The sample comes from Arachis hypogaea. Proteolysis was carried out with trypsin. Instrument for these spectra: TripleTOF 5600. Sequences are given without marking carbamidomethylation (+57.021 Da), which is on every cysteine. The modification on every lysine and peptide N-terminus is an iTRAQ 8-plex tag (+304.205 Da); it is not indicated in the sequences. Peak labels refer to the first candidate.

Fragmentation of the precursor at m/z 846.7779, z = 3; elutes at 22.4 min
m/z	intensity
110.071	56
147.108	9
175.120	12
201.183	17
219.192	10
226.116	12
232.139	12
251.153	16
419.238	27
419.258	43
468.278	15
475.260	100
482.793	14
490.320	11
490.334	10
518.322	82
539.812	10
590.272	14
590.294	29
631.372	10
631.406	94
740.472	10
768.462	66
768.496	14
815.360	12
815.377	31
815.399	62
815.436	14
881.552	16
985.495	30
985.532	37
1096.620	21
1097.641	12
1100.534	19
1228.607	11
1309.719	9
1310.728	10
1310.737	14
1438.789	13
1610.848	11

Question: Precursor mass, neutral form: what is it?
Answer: Neutral mass: 2537.312 Da; formula: (m/z − 1.00728) × 3.

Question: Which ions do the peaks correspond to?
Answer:
175.120 y1
232.139 y2
475.260 y5
590.294 y6
815.399 y8
985.495 y10
1100.534 y11
1228.607 y12
419.258 b1
518.322 b2
631.406 b3
768.462 b4
881.552 b5
1310.737 b9
1438.789 b10
1610.848 b12
482.793 b6-H2O 2+
539.812 b7-H2O 2+
490.334 a2
740.472 a4
226.116 int. PQ
110.071 Imm-H

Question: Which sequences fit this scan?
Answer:
* NVLHLTNVDQN[+0.9840]GLPQN[+0.9840]GSVGR 98%